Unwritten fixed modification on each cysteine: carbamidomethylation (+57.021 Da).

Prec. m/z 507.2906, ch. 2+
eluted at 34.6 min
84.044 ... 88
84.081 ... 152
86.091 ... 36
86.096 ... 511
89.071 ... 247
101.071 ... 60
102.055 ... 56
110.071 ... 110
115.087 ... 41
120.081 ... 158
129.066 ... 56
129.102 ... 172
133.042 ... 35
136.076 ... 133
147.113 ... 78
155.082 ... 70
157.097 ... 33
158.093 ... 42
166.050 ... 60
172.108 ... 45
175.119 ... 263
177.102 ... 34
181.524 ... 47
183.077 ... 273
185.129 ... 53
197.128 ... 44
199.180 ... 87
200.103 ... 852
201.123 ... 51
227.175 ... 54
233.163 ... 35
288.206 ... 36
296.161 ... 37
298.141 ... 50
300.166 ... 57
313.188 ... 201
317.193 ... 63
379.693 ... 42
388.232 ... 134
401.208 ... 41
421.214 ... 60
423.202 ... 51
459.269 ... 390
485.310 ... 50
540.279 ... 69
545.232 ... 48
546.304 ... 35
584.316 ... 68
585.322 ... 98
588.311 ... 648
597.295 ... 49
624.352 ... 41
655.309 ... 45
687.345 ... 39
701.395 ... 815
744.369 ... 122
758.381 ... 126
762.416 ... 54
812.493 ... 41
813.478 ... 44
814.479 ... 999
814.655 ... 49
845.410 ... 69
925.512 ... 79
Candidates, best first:
1. AQLLEAAAAR, probability 0.99
Modified residues: none | Calculated monoisotopic mass: 1012.5665 Da | Share of listed intensity explained: 66% | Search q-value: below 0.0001 | Protein's organism: Toxoplasma gondii | Measured neutral mass: 1012.567 Da | Residues whose order the peaks leave open: A1-Q2
Annotated peaks: 175.119 y1; 317.193 y3; 388.232 y4; 459.269 y5; 588.311 y6; 701.395 y7; 814.479 y8; 200.103 b2; 313.188 b3; 158.093 y1-17; 300.166 y3-17; 925.512 y9-17; 183.077 b2-17; 296.161 b3-17; 172.108 a2; 199.180 internal LL-28; 227.175 internal LL; 84.044 immonium E-18; 86.096 immonium L/I; 101.071 immonium Q; 102.055 immonium E

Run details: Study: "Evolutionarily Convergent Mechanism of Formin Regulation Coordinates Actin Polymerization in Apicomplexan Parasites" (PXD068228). Sample origin: Toxoplasma gondii ME49. Recorded for this sample: strain: ME49; extract: in-gel tryptic digest. Digestion protease: trypsin. The mass spectrometer used for acquisition was Orbitrap Eclipse.